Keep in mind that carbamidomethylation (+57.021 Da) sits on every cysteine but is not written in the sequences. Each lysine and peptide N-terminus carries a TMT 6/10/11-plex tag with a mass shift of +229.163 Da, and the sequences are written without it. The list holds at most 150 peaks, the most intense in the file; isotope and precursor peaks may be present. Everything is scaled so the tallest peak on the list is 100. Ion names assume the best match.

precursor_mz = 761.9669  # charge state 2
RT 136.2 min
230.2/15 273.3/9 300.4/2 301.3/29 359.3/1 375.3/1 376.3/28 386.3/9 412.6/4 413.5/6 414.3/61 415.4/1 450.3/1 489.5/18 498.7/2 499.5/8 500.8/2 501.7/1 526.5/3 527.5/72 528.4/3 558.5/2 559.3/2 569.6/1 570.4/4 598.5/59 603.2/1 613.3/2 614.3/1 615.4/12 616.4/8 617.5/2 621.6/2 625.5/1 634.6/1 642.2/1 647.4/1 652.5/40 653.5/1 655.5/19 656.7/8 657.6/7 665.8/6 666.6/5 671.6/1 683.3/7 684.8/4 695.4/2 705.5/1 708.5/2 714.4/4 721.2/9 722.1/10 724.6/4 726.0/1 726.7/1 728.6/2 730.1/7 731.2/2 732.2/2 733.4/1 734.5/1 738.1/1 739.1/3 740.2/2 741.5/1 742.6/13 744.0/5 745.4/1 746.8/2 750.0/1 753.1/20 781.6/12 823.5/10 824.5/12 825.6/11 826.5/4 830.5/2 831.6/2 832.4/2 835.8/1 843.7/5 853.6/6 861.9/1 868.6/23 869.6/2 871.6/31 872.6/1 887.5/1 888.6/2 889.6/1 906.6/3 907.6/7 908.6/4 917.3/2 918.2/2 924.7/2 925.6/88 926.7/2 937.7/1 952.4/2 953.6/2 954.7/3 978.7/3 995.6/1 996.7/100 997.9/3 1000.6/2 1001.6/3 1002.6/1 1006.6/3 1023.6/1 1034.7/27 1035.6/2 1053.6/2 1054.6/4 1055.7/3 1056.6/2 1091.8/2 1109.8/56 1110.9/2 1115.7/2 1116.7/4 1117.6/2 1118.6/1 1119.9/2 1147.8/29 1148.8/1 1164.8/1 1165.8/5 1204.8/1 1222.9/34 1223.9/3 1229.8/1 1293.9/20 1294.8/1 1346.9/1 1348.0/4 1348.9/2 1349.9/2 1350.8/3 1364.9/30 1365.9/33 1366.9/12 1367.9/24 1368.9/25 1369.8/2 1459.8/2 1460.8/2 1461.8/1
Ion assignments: 376.3 y1 +K, 489.5 y2 +L, 652.5 y3 +Y, 781.6 y4 +E, 868.6 y5 +S, 925.6 y6 +G, 996.7 y7 +A, 1109.8 y8 +L, 1222.9 y9 +L, 301.3 b1 +A, 414.3 b2 +L, 527.5 b3 +L, 598.5 b4 +A, 655.5 b5 +G, 742.6 b6 +S, 871.6 b7 +E, 1034.7 b8 +Y, 1147.8 b9 +L, 907.6 y6-H2O, 978.7 y7-H2O, 724.6 b6-H2O, 853.6 b7-H2O, 273.3 a1, 386.3 a2, 499.5 a3, 570.4 a4, 843.7 a7, 1006.6 a8, 753.1 precursor-H2O++, 415.4 b2 isotope, 528.4 b3 isotope, 653.5 y3 isotope, 656.7 b5 isotope, 869.6 y5 isotope, 872.6 b7 isotope, 926.7 y6 isotope, 1035.6 b8 isotope, 1110.9 y8 isotope, 1148.8 b9 isotope, 1223.9 y9 isotope
Ranking:
- ALLAGSEYLK	0.99
Calculated mass: 1521.9172 Da
Precursor mass error: +1.3 ppm
Explained intensity: 65%
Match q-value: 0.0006
Organism: Homo sapiens
Observed mass: 1521.919 Da
Termini: one end was not made by the enzyme

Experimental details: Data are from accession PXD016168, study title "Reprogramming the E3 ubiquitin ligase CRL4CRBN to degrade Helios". In terms of species, the sample is from Homo sapiens. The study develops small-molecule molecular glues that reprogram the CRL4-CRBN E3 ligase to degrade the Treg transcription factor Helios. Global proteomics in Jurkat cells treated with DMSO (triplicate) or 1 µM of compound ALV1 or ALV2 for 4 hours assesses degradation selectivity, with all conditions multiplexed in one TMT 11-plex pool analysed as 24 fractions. Sample details: run type: fraction series; strain: Jurkat; material: cells; health: T-cell acute lymphoblastic leukemia cell line; time: 4 hours; tmt channels: vehicle (DMSO) x3, ALV1 1 µM, ALV2 1 µM; fraction: 20. Digestion enzyme: trypsin. Peptides were fragmented with CID and the spectra were recorded on Orbitrap Fusion Lumos. Fragment tolerance: 0.5 m/z.